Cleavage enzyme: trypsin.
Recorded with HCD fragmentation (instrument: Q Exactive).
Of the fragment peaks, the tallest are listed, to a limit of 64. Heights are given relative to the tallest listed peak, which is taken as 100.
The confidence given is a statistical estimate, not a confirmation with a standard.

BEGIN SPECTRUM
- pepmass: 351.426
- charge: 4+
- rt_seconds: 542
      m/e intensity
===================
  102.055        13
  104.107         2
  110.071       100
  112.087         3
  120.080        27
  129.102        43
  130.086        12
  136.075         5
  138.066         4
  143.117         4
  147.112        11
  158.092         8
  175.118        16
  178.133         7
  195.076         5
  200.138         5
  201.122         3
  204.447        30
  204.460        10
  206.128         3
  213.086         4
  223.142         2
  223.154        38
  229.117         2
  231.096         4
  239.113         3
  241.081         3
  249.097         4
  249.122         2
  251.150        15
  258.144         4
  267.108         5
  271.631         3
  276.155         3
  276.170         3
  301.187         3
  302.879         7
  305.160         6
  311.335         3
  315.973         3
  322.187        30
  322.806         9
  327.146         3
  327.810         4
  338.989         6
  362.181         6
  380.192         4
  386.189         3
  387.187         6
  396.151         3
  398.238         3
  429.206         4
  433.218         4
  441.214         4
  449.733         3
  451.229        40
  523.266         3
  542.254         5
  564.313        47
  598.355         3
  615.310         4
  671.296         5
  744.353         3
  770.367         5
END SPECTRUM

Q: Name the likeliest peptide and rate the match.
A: VEEFKVEHEEK - very high, 99%

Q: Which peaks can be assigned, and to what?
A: 102.055 = immonium E; 110.071 = immonium H; 120.080 = immonium F; 129.102 = y1-H2O; 130.086 = y1-NH3; 147.112 = y1; 201.122 = a2; 229.117 = b2; 258.144 = y2-H2O; 271.631 = y4++; 276.155 = y2; 327.146 = y5-H2O++; 387.187 = y3-H2O; 396.151 = internal EHE; 449.733 = y7++; 523.266 = y8++; 542.254 = y4; 615.310 = b5-H2O; 671.296 = y5; 770.367 = y6

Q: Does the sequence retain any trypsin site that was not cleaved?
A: Yes, 1: after K5.